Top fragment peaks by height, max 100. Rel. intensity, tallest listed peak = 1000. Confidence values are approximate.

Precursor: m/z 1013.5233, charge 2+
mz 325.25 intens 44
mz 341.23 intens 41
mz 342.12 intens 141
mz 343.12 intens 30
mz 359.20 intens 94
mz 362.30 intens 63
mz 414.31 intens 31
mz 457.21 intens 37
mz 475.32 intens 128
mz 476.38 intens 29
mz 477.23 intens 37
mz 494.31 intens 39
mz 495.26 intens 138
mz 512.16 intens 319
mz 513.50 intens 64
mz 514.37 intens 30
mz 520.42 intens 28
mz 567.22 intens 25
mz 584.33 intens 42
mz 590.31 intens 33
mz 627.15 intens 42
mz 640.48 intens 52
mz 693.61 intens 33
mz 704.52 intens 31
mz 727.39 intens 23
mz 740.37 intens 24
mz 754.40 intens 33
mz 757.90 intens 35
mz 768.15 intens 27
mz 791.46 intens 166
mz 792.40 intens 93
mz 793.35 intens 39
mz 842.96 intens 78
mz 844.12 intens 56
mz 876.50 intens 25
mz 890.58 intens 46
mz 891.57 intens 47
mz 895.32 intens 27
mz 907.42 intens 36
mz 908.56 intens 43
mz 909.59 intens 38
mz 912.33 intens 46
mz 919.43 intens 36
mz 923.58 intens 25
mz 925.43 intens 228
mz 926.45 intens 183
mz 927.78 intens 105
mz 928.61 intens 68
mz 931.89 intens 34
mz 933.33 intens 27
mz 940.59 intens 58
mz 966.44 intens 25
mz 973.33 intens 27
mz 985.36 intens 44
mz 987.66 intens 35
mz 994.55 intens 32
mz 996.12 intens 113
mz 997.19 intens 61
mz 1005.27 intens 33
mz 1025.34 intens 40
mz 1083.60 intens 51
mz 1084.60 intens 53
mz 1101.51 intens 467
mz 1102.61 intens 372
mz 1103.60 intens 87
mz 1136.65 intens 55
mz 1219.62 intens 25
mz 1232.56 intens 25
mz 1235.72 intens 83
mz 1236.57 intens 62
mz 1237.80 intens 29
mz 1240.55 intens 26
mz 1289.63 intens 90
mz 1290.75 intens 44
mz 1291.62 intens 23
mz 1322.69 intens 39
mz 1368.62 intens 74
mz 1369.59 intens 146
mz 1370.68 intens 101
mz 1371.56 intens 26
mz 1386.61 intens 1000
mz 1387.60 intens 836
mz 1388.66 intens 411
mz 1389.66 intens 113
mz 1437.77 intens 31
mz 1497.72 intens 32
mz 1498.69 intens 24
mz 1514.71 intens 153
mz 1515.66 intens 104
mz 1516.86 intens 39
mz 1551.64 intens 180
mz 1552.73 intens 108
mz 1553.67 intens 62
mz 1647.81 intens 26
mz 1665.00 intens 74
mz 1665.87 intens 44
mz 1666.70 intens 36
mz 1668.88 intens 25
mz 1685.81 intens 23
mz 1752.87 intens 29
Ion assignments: 362.30 = y3 +SQK, 475.32 = y4 +L, 590.31 = y5 +D, 791.46 = y7 +SN, 1101.51 = y10 +PNV, 1232.56 = y11 +M, 1289.63 = y12 +G, 1386.61 = y13 +P, 1514.71 = y14 +K, 757.90 = y14^2, 842.96 = y15^2 +K(ac), 927.78 = y16^2 +K(ac), 342.12 = b3 +GNK(ac), 512.16 = b4 +K(ac), 925.43 = b8, 1136.65 = b10 +PN, 1235.72 = b11 +V, 1322.69 = b12 +S, 1551.64 = b14 +ND, 457.21 = y4-H2O, 1368.62 = y13-H2O, 1369.59 = y13-NH3, 1497.72 = y14-NH3, 325.25 = b3-NH3, 494.31 = b4-H2O, 495.26 = b4-NH3, 907.42 = b8-H2O, 908.56 = b8-NH3, 1647.81 = b15-NH3, 476.38 = y4 isotope, 792.40 = y7 isotope, 1102.61 = y10 isotope, 1236.57 = b11 isotope, 1290.75 = y12 isotope, 1370.68 = y13-NH3 isotope, 1387.60 = y13 isotope, 1498.69 = y14-NH3 isotope, 1515.66 = y14 isotope, 1552.73 = b14 isotope
Putative peptide: GNK(ac)K(ac)KPGMPNVSNDLSQK
Match confidence: very likely
Modifications: acetylation on K3 and acetylation on K4; Calculated mass: 2025.0313 Da; Share of listed intensity explained: 65%; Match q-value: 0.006; Organism: Homo sapiens; Residues whose order the peaks leave open: G1-N2, P9-N10, S16-K18

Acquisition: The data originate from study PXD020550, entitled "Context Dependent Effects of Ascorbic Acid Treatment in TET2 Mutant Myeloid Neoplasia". Sampled organism(s): Homo sapiens. enzyme=trypsin. Acquisition details: instrument LTQ Orbitrap Elite, fragmentation CID. Fragments were measured at unit resolution, so match them within 0.5 m/z.